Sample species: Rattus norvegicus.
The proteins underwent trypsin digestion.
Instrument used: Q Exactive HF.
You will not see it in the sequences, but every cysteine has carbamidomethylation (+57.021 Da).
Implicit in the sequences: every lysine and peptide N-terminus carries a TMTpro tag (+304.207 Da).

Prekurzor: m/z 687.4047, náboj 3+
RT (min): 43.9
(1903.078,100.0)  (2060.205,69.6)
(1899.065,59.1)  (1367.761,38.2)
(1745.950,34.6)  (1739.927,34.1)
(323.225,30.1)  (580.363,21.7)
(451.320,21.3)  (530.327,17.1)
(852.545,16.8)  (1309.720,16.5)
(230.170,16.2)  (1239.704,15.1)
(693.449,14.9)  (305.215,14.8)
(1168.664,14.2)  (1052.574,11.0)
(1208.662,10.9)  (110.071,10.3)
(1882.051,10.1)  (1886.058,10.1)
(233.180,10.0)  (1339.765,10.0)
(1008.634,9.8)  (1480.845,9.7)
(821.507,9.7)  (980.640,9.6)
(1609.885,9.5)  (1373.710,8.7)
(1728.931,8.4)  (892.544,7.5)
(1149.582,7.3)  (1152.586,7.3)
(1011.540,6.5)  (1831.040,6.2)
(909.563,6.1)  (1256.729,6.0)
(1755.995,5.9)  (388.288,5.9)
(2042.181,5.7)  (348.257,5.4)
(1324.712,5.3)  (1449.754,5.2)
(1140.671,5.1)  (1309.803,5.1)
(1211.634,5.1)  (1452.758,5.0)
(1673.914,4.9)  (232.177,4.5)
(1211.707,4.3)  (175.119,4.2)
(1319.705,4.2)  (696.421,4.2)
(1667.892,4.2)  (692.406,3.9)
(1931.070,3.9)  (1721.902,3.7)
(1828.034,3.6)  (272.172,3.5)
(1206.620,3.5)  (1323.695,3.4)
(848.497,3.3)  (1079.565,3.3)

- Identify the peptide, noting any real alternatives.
  KDGVCAQIEK
Assignment confidence: confident, 99%

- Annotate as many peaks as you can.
  305.215 whole tag | 451.320 y1 | 580.363 y2 | 693.449 y3 | 821.507 y4 | 852.545 b2 | 892.544 y5 | 909.563 b3 | 980.640 a4 | 1008.634 b4 | 1052.574 y6 | 1140.671 a5 | 1168.664 b5 | 1208.662 y8 | 1211.707 a6 | 1239.704 b6 | 1323.695 y9 | 1339.765 a7 | 1367.761 b7 | 1480.845 b8 | 1609.885 b9 | 2060.205 precursor

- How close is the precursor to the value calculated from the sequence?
  The calculated m/z equals 687.4045; accordingly, the error equals +0.3 ppm.

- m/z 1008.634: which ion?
  That's b4 at m/z 1008.634, in other words the first 4 residues (KDGV), charge 1+.

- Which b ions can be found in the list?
  b2, b3, b4, b5, b6, b7, b8 and b9.

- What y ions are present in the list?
  y1, y2, y3, y4, y5, y6, y8 and y9.